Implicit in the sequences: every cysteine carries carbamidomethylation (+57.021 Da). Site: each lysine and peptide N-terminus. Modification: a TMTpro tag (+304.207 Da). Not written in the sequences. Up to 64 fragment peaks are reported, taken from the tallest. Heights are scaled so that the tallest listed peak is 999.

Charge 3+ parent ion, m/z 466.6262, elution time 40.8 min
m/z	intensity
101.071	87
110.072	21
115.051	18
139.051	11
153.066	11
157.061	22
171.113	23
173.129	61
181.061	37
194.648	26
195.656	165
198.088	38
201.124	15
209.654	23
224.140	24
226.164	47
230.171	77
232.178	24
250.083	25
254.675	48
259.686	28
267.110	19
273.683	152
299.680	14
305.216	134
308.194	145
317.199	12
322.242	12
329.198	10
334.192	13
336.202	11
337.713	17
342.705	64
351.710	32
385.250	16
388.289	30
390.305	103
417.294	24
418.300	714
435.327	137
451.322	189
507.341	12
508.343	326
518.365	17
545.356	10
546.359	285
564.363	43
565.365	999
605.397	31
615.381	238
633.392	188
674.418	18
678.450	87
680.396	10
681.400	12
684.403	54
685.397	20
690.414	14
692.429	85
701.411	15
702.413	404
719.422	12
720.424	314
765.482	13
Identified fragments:
451.322: y1
226.164: y1^2+
508.343: y2
254.675: y2^2+
565.365: y3
678.450: y4
765.482: y5
418.300: b1
546.359: b2
633.392: b3
720.424: b4
615.381: b3-H2O
702.413: b4-H2O
390.305: a1
518.365: a2
605.397: a3
692.429: a4
115.051: int GG
171.113: int LG
173.129: int SL-CO
201.124: int SL
101.071: immonium Q
305.216: tag ion
First choice: IQSSLGGK - 99%
Molecular formula: C49[13C]14H110N12[15N]4O18 | Mass error: +2.3 ppm | Backbone bonds with an ion: 7 of 7 | Protein match: Long-chain-fatty-acid--CoA ligase 1 (Acsl1, P41216) | Position in protein: 421-428 | Taxon: Mus musculus | Order not shown by the fragments: none

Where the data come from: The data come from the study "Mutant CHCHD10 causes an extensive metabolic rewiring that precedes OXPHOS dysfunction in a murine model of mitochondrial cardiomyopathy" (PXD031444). The sample derives from Mus musculus. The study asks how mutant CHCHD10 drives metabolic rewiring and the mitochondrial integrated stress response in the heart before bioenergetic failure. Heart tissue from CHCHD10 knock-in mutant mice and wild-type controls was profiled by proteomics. Recorded for this sample: material: heart. Protease used: trypsin. Acquisition details: instrument Orbitrap Fusion Lumos, fragmentation HCD.